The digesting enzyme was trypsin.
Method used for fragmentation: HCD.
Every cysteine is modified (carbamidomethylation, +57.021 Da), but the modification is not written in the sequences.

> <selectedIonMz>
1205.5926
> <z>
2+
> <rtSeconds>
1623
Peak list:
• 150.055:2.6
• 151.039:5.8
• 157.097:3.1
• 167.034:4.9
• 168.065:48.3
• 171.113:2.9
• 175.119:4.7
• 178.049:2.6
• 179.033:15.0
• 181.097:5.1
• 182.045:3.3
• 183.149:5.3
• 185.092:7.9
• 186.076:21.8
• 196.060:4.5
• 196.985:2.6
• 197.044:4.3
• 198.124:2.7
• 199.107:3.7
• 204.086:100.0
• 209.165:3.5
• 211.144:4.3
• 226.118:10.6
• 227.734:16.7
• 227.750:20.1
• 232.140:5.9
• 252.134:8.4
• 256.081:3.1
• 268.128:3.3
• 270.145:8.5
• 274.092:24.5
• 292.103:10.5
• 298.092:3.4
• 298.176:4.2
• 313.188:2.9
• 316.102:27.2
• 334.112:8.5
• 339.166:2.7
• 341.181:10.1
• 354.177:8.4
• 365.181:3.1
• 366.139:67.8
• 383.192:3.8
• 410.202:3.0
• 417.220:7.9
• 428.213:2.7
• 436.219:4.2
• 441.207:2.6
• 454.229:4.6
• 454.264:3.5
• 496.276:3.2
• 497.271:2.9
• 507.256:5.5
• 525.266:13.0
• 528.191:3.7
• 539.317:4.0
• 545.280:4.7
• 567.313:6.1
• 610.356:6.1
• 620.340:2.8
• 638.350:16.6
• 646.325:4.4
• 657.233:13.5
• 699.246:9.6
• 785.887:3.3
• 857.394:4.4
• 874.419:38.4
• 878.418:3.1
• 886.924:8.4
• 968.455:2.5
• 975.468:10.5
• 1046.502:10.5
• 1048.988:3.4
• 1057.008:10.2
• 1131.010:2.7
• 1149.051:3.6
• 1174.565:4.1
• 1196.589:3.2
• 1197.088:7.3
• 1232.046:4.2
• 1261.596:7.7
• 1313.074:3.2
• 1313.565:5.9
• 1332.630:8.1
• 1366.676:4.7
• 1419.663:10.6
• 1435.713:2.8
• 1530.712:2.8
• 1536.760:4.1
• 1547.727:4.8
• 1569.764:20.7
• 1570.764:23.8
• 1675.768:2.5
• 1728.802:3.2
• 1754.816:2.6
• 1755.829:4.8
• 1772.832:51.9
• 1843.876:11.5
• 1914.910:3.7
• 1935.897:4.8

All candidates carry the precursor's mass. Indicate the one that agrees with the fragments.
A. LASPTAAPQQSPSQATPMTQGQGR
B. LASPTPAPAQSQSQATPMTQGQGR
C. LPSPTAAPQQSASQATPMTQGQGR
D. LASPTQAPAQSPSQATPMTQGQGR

C. Matches among the b and y ions: 13 for A, 19 for B, 27 for C and 13 for D.

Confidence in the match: 99%
Fragment matches: 175.12 (y1), 183.15 (a2), 211.14 (b2), 232.14 (y2), 252.13 (int PTA-18), 270.15 (int PTA), 298.18 (b3), 341.18 (int PTAA), 354.18 (int PQQ), 383.19 (int PSPT), 417.22 (y4), 441.21 (int PQQS), 454.23 (int PSPTA), 496.28 (b5), 525.27 (int PSPTAA), 539.32 (a6), 545.28 (y5), 567.31 (b6), 610.36 (a7), 620.34 (b7-18), 638.35 (b7), 646.33 (y6), 857.39 (y8-17), 874.42 (y8), 886.92 (y17^2), 975.47 (y9), 1046.50 (y10), 1057.01 (y21^2), 1149.05 (y23^2), 1174.57 (y11), 1196.59 (precursor-18^2), 1197.09 (precursor-17^2), 1261.60 (y12), 1332.63 (y13), 1419.66 (y14), 1435.71 (b15), 1536.76 (b16), 1547.73 (y15), 1675.77 (y16), 1754.82 (y17-18), 1755.83 (y17-18+i), 1772.83 (y17), 1843.88 (y18), 1914.91 (y19)